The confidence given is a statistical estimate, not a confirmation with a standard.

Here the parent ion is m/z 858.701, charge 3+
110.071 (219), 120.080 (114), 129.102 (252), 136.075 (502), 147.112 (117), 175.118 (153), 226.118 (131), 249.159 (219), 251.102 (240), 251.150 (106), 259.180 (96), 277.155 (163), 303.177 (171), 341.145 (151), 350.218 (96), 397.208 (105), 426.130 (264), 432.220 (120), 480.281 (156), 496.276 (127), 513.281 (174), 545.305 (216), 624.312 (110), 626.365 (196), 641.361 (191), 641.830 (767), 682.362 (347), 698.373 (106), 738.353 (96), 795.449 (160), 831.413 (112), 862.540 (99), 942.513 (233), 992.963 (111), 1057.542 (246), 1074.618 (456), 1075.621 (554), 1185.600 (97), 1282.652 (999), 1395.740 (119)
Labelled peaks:
175.118  y1+ +R
303.177  y2+ +Q
432.220  y3+ +E
545.305  y4+ +L
682.362  y5+ +H
795.449  y6+ +L
942.513  y7+ +F
1057.542  y8+ +D
1185.600  y9+ +Q
1282.652  y10+ +P
641.830  y10++
1395.740  y11+ +L
698.373  y11++
251.102  a2+
226.118  PQ internal
249.159  YL-CO internal
251.150  LH internal
277.155  YL internal
341.145  PQD internal
738.353  PQDFLH internal
110.071  Imm-H
120.080  Imm-F
136.075  Imm-Y
Assignment: DYMMMDNDYLPQDFLHLEQR
Est. probability: 0.90
Elemental formula: C112H164N28O36S3 | Calculated mass: 2573.1025 Da | Explained intensity: 64%

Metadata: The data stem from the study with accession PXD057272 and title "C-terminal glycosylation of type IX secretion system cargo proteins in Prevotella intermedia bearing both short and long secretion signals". Sampled organism(s): Prevotella intermedia ATCC 25611 = DSM 20706. Sample details: strain: ATCC 25611; medium: brain-heart infusion and tryptic soy broth with hemin, vitamin K and cysteine; time: 24 h growth. Protein digestion was performed with trypsin. Acquisition instrument: Orbitrap Fusion Lumos.